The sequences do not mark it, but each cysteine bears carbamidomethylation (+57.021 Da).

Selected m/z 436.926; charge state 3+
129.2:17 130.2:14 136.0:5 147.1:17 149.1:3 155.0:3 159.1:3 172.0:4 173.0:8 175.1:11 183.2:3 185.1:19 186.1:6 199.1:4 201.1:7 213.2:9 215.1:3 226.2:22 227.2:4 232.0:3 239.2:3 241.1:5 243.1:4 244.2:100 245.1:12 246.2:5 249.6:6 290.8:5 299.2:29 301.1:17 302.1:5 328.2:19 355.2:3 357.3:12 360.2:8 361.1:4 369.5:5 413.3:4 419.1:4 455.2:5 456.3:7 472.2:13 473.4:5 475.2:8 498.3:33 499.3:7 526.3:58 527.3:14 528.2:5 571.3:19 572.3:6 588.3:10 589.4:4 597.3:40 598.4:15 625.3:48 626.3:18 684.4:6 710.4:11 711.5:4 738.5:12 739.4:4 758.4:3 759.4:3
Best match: SGRPGAVLVDIPK 99%
Calculated mass: 1307.7561 Da
Explained intensity: 51%
Bond coverage: 9 of 12
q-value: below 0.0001
Protein's organism: Mycolicibacterium smegmatis
Neutral mass: 1307.756 Da
Fragment assignments: y1-H2O 129.2 | y1 147.1 | y2-H2O 226.2 | y2 244.2 | b3 301.1 | y3 357.3 | y9++ 456.3 | y4 472.2 | y4 isotope 473.4 | b6 526.3 | b6 isotope 527.3 | y5 571.3 | y5 isotope 572.3 | b7 625.3 | b7 isotope 626.3 | y6 684.4 | b8 738.5 | b8 isotope 739.4

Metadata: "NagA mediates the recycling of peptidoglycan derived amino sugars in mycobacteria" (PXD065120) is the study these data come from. Sample: Mycolicibacterium smegmatis. Conditions of this sample: material: whole cells; medium: Middlebrook 7H9; time: mid-exponential phase (OD600 0.8); genotype: nagA deletion mutant. Proteins were cut into peptides with trypsin. Instrument of acquisition: Orbitrap Fusion. Expect fragment mass errors of up to 0.5 m/z.